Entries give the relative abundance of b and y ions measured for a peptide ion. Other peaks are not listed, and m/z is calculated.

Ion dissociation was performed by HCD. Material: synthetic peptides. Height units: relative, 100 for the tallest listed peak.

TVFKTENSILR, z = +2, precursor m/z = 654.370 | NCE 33
175.119   24 "y1"
201.123   28 "b2"
288.203   4 "y2"
480.777   23 "y8++"
488.319   7 "y4"
554.311   34 "y9++"
602.362   11 "y5"
731.405   20 "y6"
832.452   100 "y7"
960.547   36 "y8"
1107.616   45 "y9"

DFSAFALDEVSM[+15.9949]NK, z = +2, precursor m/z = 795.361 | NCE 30
147.113   99 "y1"
261.156   94 "y2"
263.103   89 "b2"
350.135   35 "b3"
408.191   29 "y3"
495.223   75 "y4"
594.292   35 "y5"
723.334   30 "y6"
838.361   91 "y7"
951.445   100 "y8"
1022.482   82 "y9"
1169.551   61 "y10"
1240.588   27 "y11"

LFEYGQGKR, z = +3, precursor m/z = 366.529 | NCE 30
175.119   33 "y1"
244.651   3 "y4++"
261.160   6 "b2"
273.161   15 "y5++"
303.214   5 "y2"
354.693   35 "y6++"
360.235   40 "y3"
390.202   1 "b3"
419.214   7 "y7++"
488.294   16 "y4"
492.749   8 "y8++"
545.315   100 "y5"
708.379   84 "y6"
837.421   16 "y7"

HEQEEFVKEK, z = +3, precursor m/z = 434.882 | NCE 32
147.113   88 "y1"
267.109   59 "b2"
276.155   45 "y2"
395.167   27 "b3"
404.250   63 "y3"
503.319   69 "y4"
524.210   100 "b4"
650.387   72 "y5"
653.253   100 "b5"